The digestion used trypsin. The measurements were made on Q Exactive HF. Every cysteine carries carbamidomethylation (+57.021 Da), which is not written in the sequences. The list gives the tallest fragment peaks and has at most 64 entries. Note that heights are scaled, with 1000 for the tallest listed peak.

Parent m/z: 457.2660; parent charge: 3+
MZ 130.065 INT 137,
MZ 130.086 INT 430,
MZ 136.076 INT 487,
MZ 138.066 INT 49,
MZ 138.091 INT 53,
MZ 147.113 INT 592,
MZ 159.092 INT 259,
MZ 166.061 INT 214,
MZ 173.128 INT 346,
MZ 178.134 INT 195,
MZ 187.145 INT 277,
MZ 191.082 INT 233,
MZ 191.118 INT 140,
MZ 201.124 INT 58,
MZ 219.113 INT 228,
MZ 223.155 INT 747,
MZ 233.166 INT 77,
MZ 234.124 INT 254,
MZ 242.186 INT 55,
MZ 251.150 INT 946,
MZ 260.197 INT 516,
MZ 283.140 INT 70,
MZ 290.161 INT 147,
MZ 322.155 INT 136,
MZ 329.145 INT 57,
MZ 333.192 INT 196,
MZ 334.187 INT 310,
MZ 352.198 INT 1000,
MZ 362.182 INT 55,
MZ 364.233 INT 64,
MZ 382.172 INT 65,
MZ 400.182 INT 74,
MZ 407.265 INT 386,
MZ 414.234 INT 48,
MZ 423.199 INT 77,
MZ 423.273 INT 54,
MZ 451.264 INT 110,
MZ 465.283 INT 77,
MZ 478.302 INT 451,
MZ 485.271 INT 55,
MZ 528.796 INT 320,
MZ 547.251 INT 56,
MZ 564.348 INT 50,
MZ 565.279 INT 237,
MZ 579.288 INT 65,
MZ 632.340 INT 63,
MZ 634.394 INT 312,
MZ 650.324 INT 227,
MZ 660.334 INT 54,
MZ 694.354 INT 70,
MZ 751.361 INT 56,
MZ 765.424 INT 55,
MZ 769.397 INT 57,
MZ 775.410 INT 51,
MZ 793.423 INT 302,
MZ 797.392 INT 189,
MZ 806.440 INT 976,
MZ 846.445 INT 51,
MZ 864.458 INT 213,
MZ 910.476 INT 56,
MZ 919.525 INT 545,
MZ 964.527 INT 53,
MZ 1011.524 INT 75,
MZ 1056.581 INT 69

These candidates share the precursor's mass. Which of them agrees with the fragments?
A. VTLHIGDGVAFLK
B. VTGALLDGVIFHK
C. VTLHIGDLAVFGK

Select A (VTLHIGDGVAFLK). b and y ions with a match: 13 for A, 2 for B and 9 for C.

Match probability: 99%
Peak identities:
130.086	y1-17
147.113	y1
173.128	a2
201.124	b2
242.186	y2-18
260.197	y2
329.145	GDGV internal
334.187	TLH-18 internal
352.198	TLH internal
364.233	LHI internal
407.265	y3
423.199	HIGD internal
423.273	a4
451.264	b4
465.283	TLHI internal
478.302	y4
528.796	y10^2+
564.348	b5
634.394	y6
765.424	a8
775.410	b8-18
793.423	b8
806.440	y8
919.525	y9
1056.581	y10